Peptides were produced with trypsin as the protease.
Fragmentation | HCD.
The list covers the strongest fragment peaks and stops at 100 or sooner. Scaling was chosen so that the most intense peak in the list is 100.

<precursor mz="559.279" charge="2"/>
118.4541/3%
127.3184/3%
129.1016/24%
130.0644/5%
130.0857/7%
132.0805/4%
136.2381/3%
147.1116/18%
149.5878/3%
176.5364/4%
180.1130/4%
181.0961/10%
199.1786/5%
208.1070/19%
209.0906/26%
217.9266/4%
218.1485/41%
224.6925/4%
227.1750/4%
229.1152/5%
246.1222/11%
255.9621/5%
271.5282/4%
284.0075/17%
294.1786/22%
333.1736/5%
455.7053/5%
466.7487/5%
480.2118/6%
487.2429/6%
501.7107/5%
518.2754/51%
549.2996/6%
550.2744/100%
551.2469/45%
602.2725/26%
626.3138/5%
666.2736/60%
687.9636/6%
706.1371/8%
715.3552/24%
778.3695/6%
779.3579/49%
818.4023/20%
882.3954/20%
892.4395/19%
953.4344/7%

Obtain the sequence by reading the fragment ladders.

Given a precursor m/z of 559.279 and a charge of 2+, the neutral mass equals 1116.543 Da.

y-ion series, C-terminus onward, starting at 19.018 (water plus a proton):
y1 147.1116: +128.0938 = K
y2 218.1485: +71.0369 = A
y3 333.1736: +115.0251 = D
y4 480.2118: +147.0382 = M(+15.99)
y5 551.2469: +71.0351 = A
y6 666.2736: +115.0267 = D
y7 779.3579: +113.0843 = L/I
y8 892.4395: +113.0816 = L/I
Last y ion to MH+: 225.11 = a mass that would fit P + Q

Reading, N- to C-terminus: (225.11 Da)LLDAM[+15.9949]DAK (unresolved stretches are given as masses). Mass does not tell L from I, so L stands for either.

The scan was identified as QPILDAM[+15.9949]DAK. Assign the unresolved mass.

225.11: QP, 225.111 by calculation
The whole peptide comes to 1116.549 Da, against 1116.543 measured.

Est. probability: 0.99
Ion assignments: parent-H2O 2+ = 550.27, y6 = 666.27, y7 = 779.36, y5 = 551.25, y2 = 218.15, y6-CH4SO = 602.27, b2-NH3 = 209.09, y7-CH4SO = 715.36, y1-H2O = 129.10, b8-H2O = 882.40, y8 = 892.44, b2-H2O = 208.11, y1 = 147.11, y1-NH3 = 130.09, b9-H2O = 953.43, y4 = 480.21, b5-H2O = 549.30, y3 = 333.17, int. IL-CO = 199.18, int. LD = 229.12, int. IL = 227.18